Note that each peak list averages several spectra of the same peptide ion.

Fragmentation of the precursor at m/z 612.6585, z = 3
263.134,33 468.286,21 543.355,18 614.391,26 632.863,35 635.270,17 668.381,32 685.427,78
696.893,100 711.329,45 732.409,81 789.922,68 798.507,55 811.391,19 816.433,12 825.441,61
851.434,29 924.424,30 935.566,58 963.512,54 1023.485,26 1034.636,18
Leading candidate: GEADAGATEVHLAALLAAR, 0.99
Modified residues: none; Calculated mass: 1834.9537 Da; Cleavages seen: 12 of 18; Order not shown by the fragments: G1-E2, T8-E9, L15-R19
Assignments:
468.286	y(9)++
543.355	y(5)
614.391	y(6)
632.863	y(12)++
668.381	y(13)++
685.427	y(7)
696.893	y(14)++
732.409	y(15)++
789.922	y(16)++
798.507	y(8)
816.433	y(17)-H2O++
825.441	y(17)++
935.566	y(9)
1034.636	y(10)

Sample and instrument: Sample: Zea mays. Fragmentation method: CID.